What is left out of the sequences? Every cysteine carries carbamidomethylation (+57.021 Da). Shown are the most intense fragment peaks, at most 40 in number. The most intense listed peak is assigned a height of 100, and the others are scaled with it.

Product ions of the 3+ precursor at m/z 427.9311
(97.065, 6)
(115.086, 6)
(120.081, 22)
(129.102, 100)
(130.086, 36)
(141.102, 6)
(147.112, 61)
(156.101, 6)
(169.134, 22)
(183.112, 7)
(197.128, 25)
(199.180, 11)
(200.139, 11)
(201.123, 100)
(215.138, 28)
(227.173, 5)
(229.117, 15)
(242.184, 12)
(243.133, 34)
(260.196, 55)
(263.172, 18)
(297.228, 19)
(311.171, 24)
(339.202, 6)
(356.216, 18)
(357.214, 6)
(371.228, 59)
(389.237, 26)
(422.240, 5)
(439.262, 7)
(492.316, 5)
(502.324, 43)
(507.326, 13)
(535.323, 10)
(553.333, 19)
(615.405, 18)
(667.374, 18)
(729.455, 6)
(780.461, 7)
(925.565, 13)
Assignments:
mz,ion
147.112,y1+ +K
260.196,y2+ +I
389.237,y3+ +E
502.324,y4+ +L
615.405,y5+ +L
729.455,y6+ +N
925.565,y8+ +PV
229.117,b2+ +DL
357.214,b3+ +K
553.333,b5+ +PV
667.374,b6+ +N
780.461,b7+ +L
129.102,y1-H2O+
130.086,y1-NH3+
242.184,y2-H2O+
371.228,y3-H2O+
356.216,y6-H2O++
339.202,b3-H2O+
535.323,b5-H2O+
201.123,a2+
169.134,int. PV-CO
197.128,int. PV
199.180,int. LL-CO
215.138,int. LE-CO
227.173,int. LL
243.133,int. LE
311.171,int. PVN
439.262,int. KPVN
Proposed peptide: DLKPVNLLEIK
Estimated probability: 99%
Mods: none; Formula: C59H104N14O17; Matched intensity: 86%; Bond coverage: 8 of 10; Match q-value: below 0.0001; Protein match: inositol-phosphate phosphatase (MEDL_39721, A0A8S3T057); Neutral mass: 1280.771 Da; Stretches of unproven order: D1-L2, P4-V5

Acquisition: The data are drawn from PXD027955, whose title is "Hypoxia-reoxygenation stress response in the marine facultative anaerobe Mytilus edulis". Derived from Mytilus edulis. Recorded for this sample: material: digestive gland mitochondria; extract: phosphoprotein enrichment; treatment: hypoxia-reoxygenation (10 min anoxia, 15 min reoxygenation). Digestion was done with trypsin. Recorded on Q Exactive.